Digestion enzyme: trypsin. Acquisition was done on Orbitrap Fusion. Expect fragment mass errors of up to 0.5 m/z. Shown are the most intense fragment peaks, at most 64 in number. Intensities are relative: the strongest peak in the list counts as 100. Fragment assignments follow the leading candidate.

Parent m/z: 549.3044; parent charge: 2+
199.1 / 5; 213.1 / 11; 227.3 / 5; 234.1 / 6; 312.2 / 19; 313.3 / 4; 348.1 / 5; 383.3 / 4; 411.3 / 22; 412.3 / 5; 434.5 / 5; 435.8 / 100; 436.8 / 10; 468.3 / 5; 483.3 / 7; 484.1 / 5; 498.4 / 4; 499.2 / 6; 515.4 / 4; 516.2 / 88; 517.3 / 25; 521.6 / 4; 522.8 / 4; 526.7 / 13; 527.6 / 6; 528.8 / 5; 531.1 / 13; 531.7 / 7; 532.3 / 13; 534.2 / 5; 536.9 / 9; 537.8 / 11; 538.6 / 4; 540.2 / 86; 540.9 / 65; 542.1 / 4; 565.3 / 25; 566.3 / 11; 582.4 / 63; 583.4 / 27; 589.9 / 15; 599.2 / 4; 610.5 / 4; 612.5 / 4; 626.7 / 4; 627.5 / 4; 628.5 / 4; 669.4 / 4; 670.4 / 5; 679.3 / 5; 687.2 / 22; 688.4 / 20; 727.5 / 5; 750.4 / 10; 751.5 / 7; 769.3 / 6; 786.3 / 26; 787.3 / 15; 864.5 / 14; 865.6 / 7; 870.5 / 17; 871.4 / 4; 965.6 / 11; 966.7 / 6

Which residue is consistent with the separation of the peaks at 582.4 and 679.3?
The interval measures 96.9 and matches proline (P), residue mass 97.1.

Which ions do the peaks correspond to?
[(234.1, "y2 +TN"), (348.1, "y3 +N"), (516.2, "y5 +PA"), (687.2, "y7 +GN"), (786.3, "y8 +V"), (213.1, "b2 +VL"), (312.2, "b3 +V"), (411.3, "b4 +V"), (468.3, "b5 +G"), (582.4, "b6 +N"), (679.3, "b7 +P"), (750.4, "b8 +A"), (864.5, "b9 +N"), (965.6, "b10 +T"), (499.2, "y5-NH3"), (670.4, "y7-NH3"), (769.3, "y8-NH3"), (565.3, "b6-NH3"), (383.3, "a4"), (540.2, "prec-H2O++"), (412.3, "b4 13C"), (517.3, "y5 13C"), (566.3, "b6-NH3 13C"), (583.4, "b6 13C"), (787.3, "y8 13C"), (865.6, "b9 13C"), (966.7, "b10 13C")]

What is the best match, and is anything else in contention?
- VLVVGNPANTN | high, 99%

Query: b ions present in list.
b2, b3, b4, b5, b6, b7, b8, b9 and b10.

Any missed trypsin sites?
No site was missed.